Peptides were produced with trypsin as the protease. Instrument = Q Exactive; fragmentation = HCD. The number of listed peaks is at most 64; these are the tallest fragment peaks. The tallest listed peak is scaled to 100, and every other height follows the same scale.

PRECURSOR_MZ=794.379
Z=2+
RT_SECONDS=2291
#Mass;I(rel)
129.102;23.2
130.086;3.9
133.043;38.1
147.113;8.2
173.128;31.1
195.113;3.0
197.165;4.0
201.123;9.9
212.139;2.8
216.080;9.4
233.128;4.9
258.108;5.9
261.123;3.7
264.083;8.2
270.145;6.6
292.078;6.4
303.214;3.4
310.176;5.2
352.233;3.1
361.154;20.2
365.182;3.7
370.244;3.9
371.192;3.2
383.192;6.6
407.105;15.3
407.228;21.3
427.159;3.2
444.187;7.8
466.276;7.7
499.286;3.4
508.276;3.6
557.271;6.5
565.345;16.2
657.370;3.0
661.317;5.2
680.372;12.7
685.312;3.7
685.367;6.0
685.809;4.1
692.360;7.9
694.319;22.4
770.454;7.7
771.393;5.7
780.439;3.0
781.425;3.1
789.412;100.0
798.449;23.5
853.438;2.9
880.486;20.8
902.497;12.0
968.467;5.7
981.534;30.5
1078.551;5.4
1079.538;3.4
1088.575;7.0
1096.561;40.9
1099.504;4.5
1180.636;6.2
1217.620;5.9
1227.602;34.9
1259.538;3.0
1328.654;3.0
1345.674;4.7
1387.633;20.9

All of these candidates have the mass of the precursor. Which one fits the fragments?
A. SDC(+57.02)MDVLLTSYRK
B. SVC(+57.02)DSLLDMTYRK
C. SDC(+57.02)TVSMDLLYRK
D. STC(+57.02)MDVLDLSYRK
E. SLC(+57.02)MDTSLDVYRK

Answer: E

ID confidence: confident, 99%
Fragment matches: y1-H2O at 129.102 | y1-NH3 at 130.086 | imm(C(cam)) at 133.043 | y1 at 147.113 | a2 at 173.128 | b2 at 201.123 | int. C(+57.02)M-CO at 264.083 | int. C(+57.02)M at 292.078 | y2 at 303.214 | b3 at 361.154 | int. C(+57.02)MD at 407.105 | y3 at 466.276 | y4 at 565.345 | y5 at 680.372 | y11-H2O^2 at 685.312 | y11-NH3^2 at 685.809 | y11^2 at 694.319 | y7 at 880.486 | y8 at 981.534 | y9-H2O at 1078.551 | y9-NH3 at 1079.538 | y9 at 1096.561 | y10 at 1227.602 | y11 at 1387.633
Likely also present: KIQEWIPPSTPYK [z=2] - y2 at 310.176 | b3 at 370.244 | y3 at 407.228 | b4 at 499.286 | y4 at 508.276 | b5 at 685.367 | y6 at 692.360 | y7 at 789.412 | b6 at 798.449 | y8 at 902.497 | y9 at 1088.575 | b10 at 1180.636 | y10 at 1217.620 | y11 at 1345.674